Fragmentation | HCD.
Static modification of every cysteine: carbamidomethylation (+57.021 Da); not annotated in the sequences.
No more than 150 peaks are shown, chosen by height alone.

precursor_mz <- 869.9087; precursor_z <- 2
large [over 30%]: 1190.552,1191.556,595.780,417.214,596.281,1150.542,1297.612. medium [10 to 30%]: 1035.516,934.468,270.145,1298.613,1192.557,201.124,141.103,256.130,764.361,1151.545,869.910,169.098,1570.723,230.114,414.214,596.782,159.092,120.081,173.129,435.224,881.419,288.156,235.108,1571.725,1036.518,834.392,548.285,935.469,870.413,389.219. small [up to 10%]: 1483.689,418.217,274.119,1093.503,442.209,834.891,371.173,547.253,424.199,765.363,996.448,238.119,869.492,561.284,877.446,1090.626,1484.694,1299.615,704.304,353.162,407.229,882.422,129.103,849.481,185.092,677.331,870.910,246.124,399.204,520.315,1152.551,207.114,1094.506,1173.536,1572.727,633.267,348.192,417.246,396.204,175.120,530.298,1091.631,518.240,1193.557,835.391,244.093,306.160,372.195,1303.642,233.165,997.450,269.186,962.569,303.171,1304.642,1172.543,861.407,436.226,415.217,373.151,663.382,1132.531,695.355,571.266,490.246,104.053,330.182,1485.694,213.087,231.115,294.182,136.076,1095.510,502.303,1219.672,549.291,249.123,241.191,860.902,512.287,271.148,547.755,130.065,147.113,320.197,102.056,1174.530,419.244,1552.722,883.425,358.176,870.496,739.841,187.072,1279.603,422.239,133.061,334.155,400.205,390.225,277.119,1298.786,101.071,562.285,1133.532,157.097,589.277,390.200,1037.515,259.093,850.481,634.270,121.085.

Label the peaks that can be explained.
y3 417.246
y4 548.285
y5 677.331
y6 764.361
y7 877.446
y8 934.468
y9 1035.516
y10 1150.542
y11 1297.612
y12 1483.689
y13 1570.723
y14++ 834.392
b2 169.098
b3 256.130
b4 442.209
b5 589.277
b6 704.304
b13++ 739.841
y10-H2O 1132.531
y11-H2O 1279.603
y13-H2O 1552.722
b3-H2O 238.119
b4-H2O 424.199
b5-H2O 571.266
a2 141.103
a4 414.214
a5 561.284
precursor-H2O++ 860.902
precursor++ 869.910
int(PSW-H2O) 353.162
int(PSW) 371.173
int(PSWF) 518.240
int(PSWFD) 633.267
immonium E 102.056
immonium M 104.053
immonium F 120.081
immonium W 159.092
immonium F isotope 121.085
a4 isotope 415.217
y4 isotope 549.291
a5 isotope 562.285
int(PSWFD) isotope 634.270
y6 isotope 765.363
y14++ isotope 834.891
y14++ 2nd isotope 835.391
precursor-H2O++ isotope 861.407
precursor++ isotope 870.413
precursor++ 2nd isotope 870.910
y8 isotope 935.469
y9 isotope 1036.518
y9 2nd isotope 1037.515
y10-H2O isotope 1133.532
y10 isotope 1151.545
y10 2nd isotope 1152.551
y11 isotope 1298.613
y11 2nd isotope 1299.615
y12 isotope 1484.694
y12 2nd isotope 1485.694
y13 isotope 1571.725
y13 2nd isotope 1572.727

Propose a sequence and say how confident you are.
* APSWFDTGLSEMRLE (99%)

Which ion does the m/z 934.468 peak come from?
That's y8 at m/z 934.468, in other words the last 8 residues (GLSEMRLE), charge 1+.